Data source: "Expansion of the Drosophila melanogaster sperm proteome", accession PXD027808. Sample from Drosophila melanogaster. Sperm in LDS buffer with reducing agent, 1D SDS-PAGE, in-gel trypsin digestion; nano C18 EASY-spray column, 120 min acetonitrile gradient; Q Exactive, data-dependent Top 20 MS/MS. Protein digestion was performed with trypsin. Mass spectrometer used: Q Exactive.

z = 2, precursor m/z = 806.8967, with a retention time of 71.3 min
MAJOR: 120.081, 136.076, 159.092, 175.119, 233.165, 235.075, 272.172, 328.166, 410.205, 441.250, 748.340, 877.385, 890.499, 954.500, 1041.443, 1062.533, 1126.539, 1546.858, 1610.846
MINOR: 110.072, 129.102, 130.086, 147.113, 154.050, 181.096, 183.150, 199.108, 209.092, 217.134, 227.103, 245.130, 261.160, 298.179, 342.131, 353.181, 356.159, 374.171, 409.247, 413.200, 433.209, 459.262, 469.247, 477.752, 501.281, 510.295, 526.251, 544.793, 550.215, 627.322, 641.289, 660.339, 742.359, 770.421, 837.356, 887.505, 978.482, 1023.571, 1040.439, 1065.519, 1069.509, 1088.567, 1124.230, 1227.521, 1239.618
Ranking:
#1 EPFIGDPSLM(+15.99)TYVK: very high, 99%
Modifications: oxidation on M10; Source protein: Radial spoke head protein 9 homolog (Rsph9, Q8T3V7); Location: 102-115; Residues whose order the peaks leave open: E1-P2, P7-S8, L9-M10, Y12-V13
Explained peaks: 120.081 [imm F]; 129.102 [y1-H2O]; 130.086 [y1-NH3]; 136.076 [imm Y]; 147.113 [y1]; 199.108 [a2]; 209.092 [b2-H2O]; 227.103 [b2]; 298.179 [internal-PSL]; 356.159 [b3-H2O]; 374.171 [b3]; 409.247 [y3]; 433.209 [internal-FIGD]; 469.247 [b4-H2O]; 477.752 [y8++]; 510.295 [y4]; 526.251 [y9-H2O++]; 641.289 [b6-H2O]; 770.421 [y6]; 890.499 [y8-CH4SO]; 954.500 [y8]; 1069.509 [y9]; 1126.539 [y10]; 1239.618 [y11]
Apparently also in the isolation window: SM(+15.99)ISDPISDPEWYESC(+57.02)TQPR, charge 3, m/z 805.34; its peaks: 175.119 [y1]; 235.075 [b2]; 272.172 [y2]; 501.281 [y4]; 550.215 [b5]; 748.340 [y6]; 877.385 [y7]